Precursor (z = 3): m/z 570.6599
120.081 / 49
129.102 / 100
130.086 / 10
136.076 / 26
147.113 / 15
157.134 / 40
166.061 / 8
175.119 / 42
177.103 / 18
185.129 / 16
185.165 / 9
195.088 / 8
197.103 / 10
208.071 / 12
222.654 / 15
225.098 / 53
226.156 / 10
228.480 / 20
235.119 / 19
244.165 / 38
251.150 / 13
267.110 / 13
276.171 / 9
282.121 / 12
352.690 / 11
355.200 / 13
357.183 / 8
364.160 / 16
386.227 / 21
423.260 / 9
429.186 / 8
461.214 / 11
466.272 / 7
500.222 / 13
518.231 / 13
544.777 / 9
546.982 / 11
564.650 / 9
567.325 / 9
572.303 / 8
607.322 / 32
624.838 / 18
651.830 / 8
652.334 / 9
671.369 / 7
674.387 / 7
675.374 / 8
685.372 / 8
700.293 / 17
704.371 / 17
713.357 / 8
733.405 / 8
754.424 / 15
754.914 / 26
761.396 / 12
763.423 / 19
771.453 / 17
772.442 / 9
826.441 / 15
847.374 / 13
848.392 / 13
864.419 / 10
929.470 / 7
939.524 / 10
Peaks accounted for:
175.119 → y1
222.654 → y3^2+
674.387 → y5
771.453 → y6
386.227 → y6^2+
466.272 → y11^3+
763.423 → y12^2+
546.982 → y13^3+
185.129 → b2
713.357 → b6
357.183 → b6^2+
826.441 → b7
939.524 → b8
754.424 → y6-NH3
754.914 → y12-NH3^2+
624.838 → b11-H2O^2+
157.134 → a2
564.650 → p-H2O^3+
Top candidate: ALEENRLIPTELRR
Reliability: very high
PTMs: none; Calculated mass: 1708.9584 Da; Mass error: -0.3 ppm; Intensity explained: 29%; Backbone bonds with an ion: 9 of 13; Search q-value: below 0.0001; Protein's organism: Homo sapiens
Probable second peptide in the scan: SHGFAAEFKLVDQSGPPHEPK, charge 4, m/z 570.29; its peaks: y1 147.113, b2 225.098, y2 244.165, b3 282.121, b4 429.186, b5 500.222, y5 607.322, y6 704.371, y7 761.396, b8 847.374

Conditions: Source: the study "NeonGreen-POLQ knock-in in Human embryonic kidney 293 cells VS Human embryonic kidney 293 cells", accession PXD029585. Organism: Homo sapiens. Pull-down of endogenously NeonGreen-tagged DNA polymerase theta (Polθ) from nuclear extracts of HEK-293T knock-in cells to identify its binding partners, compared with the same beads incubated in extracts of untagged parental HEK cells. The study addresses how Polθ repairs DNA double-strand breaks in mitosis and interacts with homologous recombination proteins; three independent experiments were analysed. Sample details: strain: HEK-293T; material: nuclear extract; extract: mNeonGreen-Trap immunoprecipitation. Digestion was done with trypsin. For these measurements the instrument was Orbitrap Exploris 480 and fragmentation was done by HCD.